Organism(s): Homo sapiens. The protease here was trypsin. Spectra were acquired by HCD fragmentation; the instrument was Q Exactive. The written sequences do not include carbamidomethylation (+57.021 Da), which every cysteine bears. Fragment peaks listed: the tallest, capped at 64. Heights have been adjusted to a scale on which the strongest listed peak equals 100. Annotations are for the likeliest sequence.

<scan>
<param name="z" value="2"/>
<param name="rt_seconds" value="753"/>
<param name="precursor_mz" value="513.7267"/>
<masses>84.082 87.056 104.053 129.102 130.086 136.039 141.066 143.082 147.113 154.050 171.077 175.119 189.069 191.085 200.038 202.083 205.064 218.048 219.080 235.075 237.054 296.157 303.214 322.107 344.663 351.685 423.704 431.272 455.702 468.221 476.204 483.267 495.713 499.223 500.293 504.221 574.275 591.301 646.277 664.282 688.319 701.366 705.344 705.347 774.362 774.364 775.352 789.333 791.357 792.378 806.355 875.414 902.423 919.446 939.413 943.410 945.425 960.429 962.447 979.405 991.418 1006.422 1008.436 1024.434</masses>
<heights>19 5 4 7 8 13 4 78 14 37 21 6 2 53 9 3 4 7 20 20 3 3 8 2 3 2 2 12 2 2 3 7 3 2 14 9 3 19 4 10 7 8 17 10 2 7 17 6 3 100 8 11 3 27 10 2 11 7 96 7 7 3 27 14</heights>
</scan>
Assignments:
ion	m/z
Imm-K-17	84.08
Imm-N	87.06
Imm-M	104.05
y1-18	129.10
y1-17	130.09
y1	147.11
b2-64	171.08
b2	235.08
y4^2	296.16
y2	303.21
b3	322.11
y5-17^2	344.66
y3	431.27
y4-17	574.28
y4	591.30
y5-17	688.32
y5	705.35
y6-18	774.36
y6-17	775.35
y6	792.38
y7-64	875.41
y7	939.41
Candidate: SM[Oxidation]SNCQRK
Probability: 0.99
Modified residues: oxidation on M2
Monoisotopic mass: 1025.4382 Da
Explained intensity: 36%
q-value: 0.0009
From protein: Partner and localizer of BRCA2 (PALB2, Q86YC2)
Residues: 415-422
Measured neutral mass: 1025.439 Da